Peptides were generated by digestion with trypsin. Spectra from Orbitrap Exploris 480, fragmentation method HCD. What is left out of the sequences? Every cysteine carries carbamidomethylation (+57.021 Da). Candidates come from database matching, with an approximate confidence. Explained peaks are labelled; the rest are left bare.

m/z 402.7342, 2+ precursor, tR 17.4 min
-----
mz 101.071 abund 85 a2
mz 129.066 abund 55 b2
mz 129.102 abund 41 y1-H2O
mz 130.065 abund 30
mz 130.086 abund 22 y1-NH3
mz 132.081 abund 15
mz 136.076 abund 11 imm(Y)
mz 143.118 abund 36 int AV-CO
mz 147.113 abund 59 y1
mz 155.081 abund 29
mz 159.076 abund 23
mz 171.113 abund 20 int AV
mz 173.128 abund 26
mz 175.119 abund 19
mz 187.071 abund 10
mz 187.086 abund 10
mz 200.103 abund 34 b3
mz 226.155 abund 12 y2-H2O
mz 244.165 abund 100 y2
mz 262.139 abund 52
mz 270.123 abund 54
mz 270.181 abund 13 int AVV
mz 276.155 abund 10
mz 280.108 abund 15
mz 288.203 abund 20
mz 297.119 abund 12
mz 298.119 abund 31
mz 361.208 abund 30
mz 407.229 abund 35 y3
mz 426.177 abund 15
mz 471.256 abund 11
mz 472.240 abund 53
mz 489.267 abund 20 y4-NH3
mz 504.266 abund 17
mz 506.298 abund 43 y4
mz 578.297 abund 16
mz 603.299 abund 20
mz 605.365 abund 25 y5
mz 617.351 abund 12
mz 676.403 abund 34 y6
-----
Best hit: GAAVVYPK
Confidence: very strong, 99%
Could also be: none close
Mods: none; Elemental formula: C38H61N9O10; Theoretical neutral mass: 803.4541 Da; Explained intensity: 55%; Source protein: tRNA (adenine(58)-N(1))-methyltransferase TrmI (C0Q91_27090, A0A2A2UF12); Species: Streptomyces albidoflavus; Neutral mass: 803.454 Da; Order taken from the database: G1-A2